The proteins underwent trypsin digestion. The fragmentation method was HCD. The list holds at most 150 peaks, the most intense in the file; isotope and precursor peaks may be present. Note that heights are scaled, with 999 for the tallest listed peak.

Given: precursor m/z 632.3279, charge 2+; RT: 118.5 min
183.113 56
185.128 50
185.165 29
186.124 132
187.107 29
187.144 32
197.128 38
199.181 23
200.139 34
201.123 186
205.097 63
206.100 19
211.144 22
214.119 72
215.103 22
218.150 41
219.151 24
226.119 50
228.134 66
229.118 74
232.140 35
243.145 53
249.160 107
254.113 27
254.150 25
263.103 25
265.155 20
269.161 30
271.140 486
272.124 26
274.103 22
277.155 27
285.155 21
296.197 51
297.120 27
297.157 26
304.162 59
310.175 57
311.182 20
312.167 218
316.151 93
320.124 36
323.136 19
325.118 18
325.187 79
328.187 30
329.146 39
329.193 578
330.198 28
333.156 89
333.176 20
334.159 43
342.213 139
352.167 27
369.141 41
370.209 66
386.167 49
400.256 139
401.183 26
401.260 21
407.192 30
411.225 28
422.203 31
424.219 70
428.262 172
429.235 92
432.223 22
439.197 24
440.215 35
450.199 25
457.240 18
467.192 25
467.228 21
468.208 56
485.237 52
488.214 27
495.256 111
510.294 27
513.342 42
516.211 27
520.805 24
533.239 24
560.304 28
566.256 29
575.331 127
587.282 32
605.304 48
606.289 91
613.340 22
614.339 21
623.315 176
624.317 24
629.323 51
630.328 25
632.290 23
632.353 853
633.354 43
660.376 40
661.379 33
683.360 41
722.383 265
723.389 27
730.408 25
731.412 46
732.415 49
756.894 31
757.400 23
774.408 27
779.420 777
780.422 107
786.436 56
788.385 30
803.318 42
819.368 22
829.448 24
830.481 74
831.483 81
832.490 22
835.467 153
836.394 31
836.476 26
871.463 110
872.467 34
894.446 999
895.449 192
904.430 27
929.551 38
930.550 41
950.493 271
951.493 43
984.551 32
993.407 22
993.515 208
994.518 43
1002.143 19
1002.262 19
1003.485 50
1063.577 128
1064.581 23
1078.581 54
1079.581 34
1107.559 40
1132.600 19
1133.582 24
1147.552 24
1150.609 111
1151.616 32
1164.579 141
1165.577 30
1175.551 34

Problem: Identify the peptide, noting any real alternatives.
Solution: VGNVDFGFVPGR
Assignment confidence: near certain
Could also be: none close

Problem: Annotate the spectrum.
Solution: [(232.140, "y2"), (329.193, "y3"), (428.262, "y4"), (575.331, "y5"), (779.420, "y7"), (894.446, "y8"), (993.515, "y9"), (1107.559, "y10"), (1164.579, "y11"), (271.140, "b3"), (370.209, "b4"), (485.237, "b5"), (836.394, "b8"), (311.182, "y3-H2O"), (312.167, "y3-NH3"), (1147.552, "y11-NH3"), (254.113, "b3-NH3"), (467.228, "b5-H2O"), (468.208, "b5-NH3"), (819.368, "b8-NH3"), (243.145, "a3"), (342.213, "a4"), (457.240, "a5"), (186.124, "NV-CO internal"), (187.107, "VD-CO internal"), (197.128, "VP internal"), (214.119, "NV internal"), (215.103, "VD internal"), (254.150, "VPG internal"), (263.103, "DF internal"), (320.124, "DFG internal"), (329.146, "NVD internal"), (352.167, "FGF internal"), (386.167, "GNVD internal"), (467.192, "DFGF internal"), (330.198, "y3 iso1"), (780.422, "y7 iso1"), (895.449, "y8 iso1"), (994.518, "y9 iso1"), (1165.577, "y11 iso1")]
Likely co-fragmented peptide: GFQVVAVNLDAK, charge 2, m/z 630.85; its peaks: b2 205.097, y2 218.150, b3 333.156, y3 333.176, b4 432.223, y5 560.304, y7 730.408